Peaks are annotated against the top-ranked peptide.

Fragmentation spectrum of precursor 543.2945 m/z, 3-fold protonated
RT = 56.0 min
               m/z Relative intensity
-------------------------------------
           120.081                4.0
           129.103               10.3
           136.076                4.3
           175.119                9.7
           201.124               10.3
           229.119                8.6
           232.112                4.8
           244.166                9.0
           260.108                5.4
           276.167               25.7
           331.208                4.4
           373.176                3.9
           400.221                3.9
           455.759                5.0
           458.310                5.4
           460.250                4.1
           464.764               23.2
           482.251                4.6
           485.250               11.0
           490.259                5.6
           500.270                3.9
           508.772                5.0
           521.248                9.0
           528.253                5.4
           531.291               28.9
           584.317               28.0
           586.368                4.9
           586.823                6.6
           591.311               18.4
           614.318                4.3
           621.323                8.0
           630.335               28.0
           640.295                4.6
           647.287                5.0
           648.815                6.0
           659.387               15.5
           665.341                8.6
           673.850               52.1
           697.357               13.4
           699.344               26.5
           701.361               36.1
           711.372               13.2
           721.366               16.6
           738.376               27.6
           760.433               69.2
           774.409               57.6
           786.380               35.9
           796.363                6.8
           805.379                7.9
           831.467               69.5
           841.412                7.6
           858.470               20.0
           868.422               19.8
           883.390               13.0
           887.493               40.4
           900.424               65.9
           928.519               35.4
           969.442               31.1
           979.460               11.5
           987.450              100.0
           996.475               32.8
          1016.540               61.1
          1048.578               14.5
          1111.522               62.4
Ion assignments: 1016.54 (y(9)); 774.41 (y(7)); 673.85 (y(13)++); 887.49 (y(8)); 531.29 (y(5)); 630.34 (y(12)++); 659.39 (y(6)); 175.12 (y(1)); 665.34 (y(13)-NH3++); 621.32 (y(12)-H2O++); 586.82 (y(11)++); 508.77 (y(9)++); 331.21 (y(3)); 460.25 (y(4))
Proposed sequence: LAPSSGVEIDKAEVGR (high)
Precursor error: +2.4 ppm; Cleavages seen: 11 of 15; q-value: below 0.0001; Observed mass: 1626.862 Da; Order not fixed by the main ion series: L1-P3, G6-V7, V14-G15
Likely also present: VSNSDVFYR (2+), giving 485.25 (y(3)); 584.32 (y(4)); 699.34 (y(5)); 786.38 (y(6)); 900.42 (y(7)); 987.45 (y(8))

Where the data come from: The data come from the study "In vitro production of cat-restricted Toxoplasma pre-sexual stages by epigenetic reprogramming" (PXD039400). Organisms in this study: Homo sapiens and Toxoplasma gondii RH. Digested with trypsin. These spectra were measured on Q Exactive HF.